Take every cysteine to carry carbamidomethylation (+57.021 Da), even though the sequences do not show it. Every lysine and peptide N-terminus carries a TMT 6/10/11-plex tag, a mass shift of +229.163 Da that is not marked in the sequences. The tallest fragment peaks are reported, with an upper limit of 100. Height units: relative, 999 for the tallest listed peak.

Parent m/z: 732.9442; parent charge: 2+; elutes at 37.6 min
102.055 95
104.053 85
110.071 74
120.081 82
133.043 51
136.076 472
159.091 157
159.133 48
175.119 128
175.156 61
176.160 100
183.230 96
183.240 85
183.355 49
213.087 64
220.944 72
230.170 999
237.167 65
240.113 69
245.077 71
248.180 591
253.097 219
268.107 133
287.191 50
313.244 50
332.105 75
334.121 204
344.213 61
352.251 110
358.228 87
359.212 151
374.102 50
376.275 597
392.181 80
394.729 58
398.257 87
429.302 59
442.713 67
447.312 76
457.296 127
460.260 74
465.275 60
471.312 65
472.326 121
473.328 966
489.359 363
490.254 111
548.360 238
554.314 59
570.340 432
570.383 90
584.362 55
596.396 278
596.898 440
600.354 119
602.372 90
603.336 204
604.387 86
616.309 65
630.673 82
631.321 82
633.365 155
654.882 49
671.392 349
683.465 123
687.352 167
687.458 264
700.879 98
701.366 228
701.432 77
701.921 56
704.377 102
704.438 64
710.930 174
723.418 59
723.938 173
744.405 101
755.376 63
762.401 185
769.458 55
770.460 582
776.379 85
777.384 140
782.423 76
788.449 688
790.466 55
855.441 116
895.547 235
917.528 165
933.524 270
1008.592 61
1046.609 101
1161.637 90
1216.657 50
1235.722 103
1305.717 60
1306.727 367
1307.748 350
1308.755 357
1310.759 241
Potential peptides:
#1 GGIIIPDTAK + a sodium ion in place of a proton (+21.982 Da) (site open) [about even]
Measured neutral mass: 1463.874 Da
Annotated peaks:
230.170,whole tag
287.191,b1+
344.213,b2+
376.275,y1+
429.302,a3+
447.312,y2+
457.296,b3+
548.360,y3+
570.383,b4+
683.465,b5+
723.938,precursor-H2O++
782.423,y5+
917.528,b7+
1008.592,y7+

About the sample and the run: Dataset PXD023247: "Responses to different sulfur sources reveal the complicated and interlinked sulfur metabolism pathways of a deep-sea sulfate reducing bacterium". Sample origin: Oceanidesulfovibrio marinus. Sample details: run type: fraction series; strain: CS1; material: cells. Proteins were subjected to digestion with trypsin. Instrument: Q Exactive Plus (fragmentation by HCD).